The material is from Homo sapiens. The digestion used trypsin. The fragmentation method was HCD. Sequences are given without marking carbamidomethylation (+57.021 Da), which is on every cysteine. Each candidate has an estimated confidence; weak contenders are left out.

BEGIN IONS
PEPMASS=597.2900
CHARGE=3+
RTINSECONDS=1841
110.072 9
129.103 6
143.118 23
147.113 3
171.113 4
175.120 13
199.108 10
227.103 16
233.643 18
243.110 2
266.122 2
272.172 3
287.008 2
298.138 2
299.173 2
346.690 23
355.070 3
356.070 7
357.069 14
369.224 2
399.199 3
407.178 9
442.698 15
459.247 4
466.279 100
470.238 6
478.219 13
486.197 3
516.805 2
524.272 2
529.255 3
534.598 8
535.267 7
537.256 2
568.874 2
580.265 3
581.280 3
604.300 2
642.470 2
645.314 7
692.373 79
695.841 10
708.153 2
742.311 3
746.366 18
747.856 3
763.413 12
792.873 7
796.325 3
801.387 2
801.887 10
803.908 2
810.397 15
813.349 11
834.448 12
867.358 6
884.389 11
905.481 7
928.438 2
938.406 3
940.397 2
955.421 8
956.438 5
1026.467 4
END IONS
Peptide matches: {"GDNQAGGAAAAAAAPEPPPR isolated at M+1": 0.90}
Calculated monoisotopic mass: 1787.8551 Da
Explained intensity: 59%
Protein match: Insulin receptor substrate 4 (IRS4, O14654)
Position in protein: 1199-1218
Neutral mass: 1788.848 Da (M+1 peak)
Residues whose order the peaks leave open: G1-A5, G6-A9, P15-E16
Fragment annotation: [(175.120, "y1"), (272.172, "y2"), (369.224, "y3"), (466.279, "y4"), (233.643, "y4++"), (692.373, "y6"), (346.690, "y6++"), (763.413, "y7"), (834.448, "y8"), (905.481, "y9"), (486.197, "b5"), (742.311, "b9"), (813.349, "b10"), (884.389, "b11"), (955.421, "b12"), (1026.467, "b13"), (796.325, "b10-NH3"), (867.358, "b11-NH3"), (938.406, "b12-NH3"), (199.108, "PE-CO internal"), (227.103, "PE internal"), (243.110, "NQ internal"), (298.138, "APE internal")]